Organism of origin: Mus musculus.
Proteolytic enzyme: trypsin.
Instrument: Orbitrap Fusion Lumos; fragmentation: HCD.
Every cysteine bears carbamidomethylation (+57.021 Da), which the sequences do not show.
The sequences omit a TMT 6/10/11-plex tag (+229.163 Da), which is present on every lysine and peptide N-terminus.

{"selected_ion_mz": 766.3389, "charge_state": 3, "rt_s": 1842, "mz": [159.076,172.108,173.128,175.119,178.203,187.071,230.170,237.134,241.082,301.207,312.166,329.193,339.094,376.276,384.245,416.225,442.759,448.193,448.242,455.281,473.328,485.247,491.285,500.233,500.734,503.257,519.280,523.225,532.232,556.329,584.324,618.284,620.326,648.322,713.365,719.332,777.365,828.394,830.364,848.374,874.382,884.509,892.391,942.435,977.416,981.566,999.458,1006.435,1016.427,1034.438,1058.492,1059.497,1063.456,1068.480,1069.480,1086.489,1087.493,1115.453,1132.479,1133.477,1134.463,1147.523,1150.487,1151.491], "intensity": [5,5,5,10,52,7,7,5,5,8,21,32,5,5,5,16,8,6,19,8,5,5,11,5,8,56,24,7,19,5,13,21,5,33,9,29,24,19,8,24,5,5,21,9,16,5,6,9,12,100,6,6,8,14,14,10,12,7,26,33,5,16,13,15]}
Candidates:
- AM(+15.99)AEEDNGSIGEETDSSPGR: confident, 99%
Backbone bonds with an ion: 18 of 19
Protein: Stromal interaction molecule 1 (Stim1, P70302)
Residues: 652-671
Measured neutral mass: 2295.995 Da
Peaks accounted for: [(175.119, "y1"), (329.193, "y3"), (416.225, "y4"), (503.257, "y5"), (618.284, "y6"), (719.332, "y7"), (848.374, "y8"), (977.416, "y9"), (1034.438, "y10"), (1147.523, "y11"), (301.207, "b1"), (448.242, "b2"), (519.280, "b3"), (648.322, "b4"), (777.365, "b5"), (892.391, "b6"), (1006.435, "b7"), (1063.456, "b8"), (1150.487, "b9"), (312.166, "y3-NH3"), (485.247, "y5-H2O"), (830.364, "y8-H2O"), (1016.427, "y10-H2O"), (384.245, "b2-CH4SO"), (455.281, "b3-CH4SO"), (584.324, "b4-CH4SO"), (713.365, "b5-CH4SO"), (828.394, "b6-CH4SO"), (874.382, "b6-H2O"), (942.435, "b7-CH4SO"), (999.458, "b8-CH4SO"), (1086.489, "b9-CH4SO"), (1132.479, "b9-H2O"), (491.285, "a3"), (620.326, "a4"), (159.076, "internal GE-CO"), (187.071, "internal GE"), (230.170, "tag ion"), (1087.493, "b9-CH4SO 13C"), (1133.477, "b9-H2O 13C"), (1151.491, "b9 13C")]